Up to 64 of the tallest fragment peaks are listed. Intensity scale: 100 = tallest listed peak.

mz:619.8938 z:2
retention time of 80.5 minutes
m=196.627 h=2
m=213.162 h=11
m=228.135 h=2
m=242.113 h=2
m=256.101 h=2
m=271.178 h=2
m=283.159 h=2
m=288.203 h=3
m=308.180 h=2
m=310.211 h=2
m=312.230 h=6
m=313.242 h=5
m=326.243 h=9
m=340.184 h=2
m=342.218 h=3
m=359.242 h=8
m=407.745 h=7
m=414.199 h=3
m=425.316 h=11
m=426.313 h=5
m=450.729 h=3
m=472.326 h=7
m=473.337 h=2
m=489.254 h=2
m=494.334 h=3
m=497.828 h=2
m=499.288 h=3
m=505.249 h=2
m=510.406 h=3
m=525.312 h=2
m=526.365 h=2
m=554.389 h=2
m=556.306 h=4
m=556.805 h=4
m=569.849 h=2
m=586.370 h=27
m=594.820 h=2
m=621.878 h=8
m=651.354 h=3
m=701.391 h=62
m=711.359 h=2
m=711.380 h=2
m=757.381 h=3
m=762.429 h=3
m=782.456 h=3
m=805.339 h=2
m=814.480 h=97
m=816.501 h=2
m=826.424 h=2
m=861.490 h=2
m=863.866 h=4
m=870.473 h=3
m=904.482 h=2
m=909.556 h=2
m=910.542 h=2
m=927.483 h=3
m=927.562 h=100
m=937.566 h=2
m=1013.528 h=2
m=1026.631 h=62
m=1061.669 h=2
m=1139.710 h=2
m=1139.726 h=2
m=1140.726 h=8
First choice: VLVLLDNLAIR (99%)
PTMs: none | Share of listed intensity explained: 78% | Cleavages seen: 9 of 10 | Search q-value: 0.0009 | Order taken from the database: I10-R11
Assigned peaks: 927.562 is y8, 814.480 is y7, 701.391 is y6, 1026.631 is y9, 586.370 is y5, 213.162 is b2, 425.316 is b4, 326.243 is int(LVL), 359.242 is y3, 472.326 is y4, 407.745 is y7^2+, 312.230 is b3, 414.199 is int(DNLA), 342.218 is y3-NH3, 288.203 is y2, 271.178 is y2-NH3, 1139.710 is y10, 909.556 is y8-H2O, 228.135 is int(NL), 910.542 is y8-NH3

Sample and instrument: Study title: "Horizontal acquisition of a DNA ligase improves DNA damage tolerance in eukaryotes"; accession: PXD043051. Species sampled: Adineta vaga. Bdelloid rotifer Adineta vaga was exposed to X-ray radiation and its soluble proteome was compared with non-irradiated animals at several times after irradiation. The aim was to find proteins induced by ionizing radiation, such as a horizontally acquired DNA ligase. Experimental condition: material: whole animal soluble protein extract. For digestion, trypsin was used. Instrument for these spectra: timsTOF Pro.